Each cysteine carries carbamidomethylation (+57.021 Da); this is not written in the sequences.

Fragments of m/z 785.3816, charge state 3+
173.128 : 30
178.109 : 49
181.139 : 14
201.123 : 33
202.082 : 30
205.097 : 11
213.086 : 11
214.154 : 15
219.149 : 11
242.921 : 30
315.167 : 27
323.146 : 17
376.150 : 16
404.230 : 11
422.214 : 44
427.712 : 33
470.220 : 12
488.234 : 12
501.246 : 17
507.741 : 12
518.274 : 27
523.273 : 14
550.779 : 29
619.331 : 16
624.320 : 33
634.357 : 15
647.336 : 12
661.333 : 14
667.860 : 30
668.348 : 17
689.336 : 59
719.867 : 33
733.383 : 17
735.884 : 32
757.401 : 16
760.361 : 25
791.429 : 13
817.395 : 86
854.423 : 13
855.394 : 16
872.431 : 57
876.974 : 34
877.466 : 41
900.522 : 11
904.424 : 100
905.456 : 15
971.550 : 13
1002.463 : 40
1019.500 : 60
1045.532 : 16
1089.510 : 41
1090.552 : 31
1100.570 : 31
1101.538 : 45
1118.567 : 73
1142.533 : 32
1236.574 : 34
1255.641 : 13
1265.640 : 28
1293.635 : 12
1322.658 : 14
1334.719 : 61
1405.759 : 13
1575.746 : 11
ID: QIFRPDN[+0.9840]FVFGQSGAGNNWAK [98%]
Molecular formula: C107H152N30O31
Precursor error: -0.4 ppm
Neutral mass: 2353.123 Da
Peak assignments: {"y3": 404.230, "y4": 518.274, "y6": 689.336, "y8": 817.395, "y9": 904.424, "y11": 1089.510, "y12": 1236.574, "b6": 757.401, "b7": 872.431, "b8": 1019.500, "b9": 1118.567, "b10": 1265.640, "b11": 1322.658, "y2-NH3": 201.123, "y4-NH3": 501.246, "y10-H2O++": 507.741, "b7-H2O": 854.423, "b7-NH3": 855.394, "b7-H2O++": 427.712, "b8-NH3": 1002.463, "b9-H2O": 1100.570, "b9-NH3": 1101.538, "b9-H2O++": 550.779, "b10-H2O++": 624.320, "a2": 214.154, "int(FG)": 205.097, "int(PD)": 213.086}

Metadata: The sample under study is from Homo sapiens. Conditions of this sample: strain: HCA2-hTert; material: primary fibroblasts; genotype: ATG7 knockout; treatment: heavy SILAC labeling (13C6 Arg, 13C6 Lys); time: 6 days of labeling; medium: SILAC MEM with 15% dialyzed FBS; setting: confluent quiescent culture. Fragmentation = HCD.